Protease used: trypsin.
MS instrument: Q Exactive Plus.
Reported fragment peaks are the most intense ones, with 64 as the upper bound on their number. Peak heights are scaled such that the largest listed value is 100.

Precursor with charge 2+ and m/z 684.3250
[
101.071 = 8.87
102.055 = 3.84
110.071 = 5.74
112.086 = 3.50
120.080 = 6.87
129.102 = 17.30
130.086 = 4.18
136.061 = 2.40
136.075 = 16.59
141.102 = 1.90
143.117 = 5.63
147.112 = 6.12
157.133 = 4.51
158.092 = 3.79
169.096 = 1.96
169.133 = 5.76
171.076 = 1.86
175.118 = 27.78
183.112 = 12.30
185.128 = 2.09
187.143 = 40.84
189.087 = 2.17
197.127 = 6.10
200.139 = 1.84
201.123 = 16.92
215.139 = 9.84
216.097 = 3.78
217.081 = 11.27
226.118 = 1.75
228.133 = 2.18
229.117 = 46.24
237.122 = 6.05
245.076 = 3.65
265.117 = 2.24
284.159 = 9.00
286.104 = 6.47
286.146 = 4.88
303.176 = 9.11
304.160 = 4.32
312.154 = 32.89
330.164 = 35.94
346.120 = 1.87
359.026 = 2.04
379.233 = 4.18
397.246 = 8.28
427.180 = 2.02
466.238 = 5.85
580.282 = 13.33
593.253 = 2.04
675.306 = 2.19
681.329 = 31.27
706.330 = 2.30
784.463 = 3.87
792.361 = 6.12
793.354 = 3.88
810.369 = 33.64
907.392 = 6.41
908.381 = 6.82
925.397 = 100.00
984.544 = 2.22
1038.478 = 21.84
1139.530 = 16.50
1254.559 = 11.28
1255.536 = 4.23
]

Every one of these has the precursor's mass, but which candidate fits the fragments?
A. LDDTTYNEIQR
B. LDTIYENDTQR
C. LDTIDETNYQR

LDTIDETNYQR, choice C.

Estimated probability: 0.99
Ions assigned: Imm-Q = 101.071; Imm-E = 102.055; Imm-R-NH3 = 112.086; Imm-Y = 136.075; y1-NH3 = 158.092; y1 = 175.118; internal TI-CO = 187.143; internal DT-CO = 189.087; internal TI-H2O = 197.127; a2 = 201.123; internal TI = 215.139; internal TN = 216.097; internal DT = 217.081; b2 = 229.117; internal DE = 245.076; y2-NH3 = 286.146; y2 = 303.176; b3-H2O = 312.154; b3 = 330.164; y3 = 466.238; y4 = 580.282; y5 = 681.329; y6-H2O = 792.361; y6 = 810.369; y7-H2O = 907.392; y7 = 925.397; y8 = 1038.478; y9 = 1139.530; y10 = 1254.559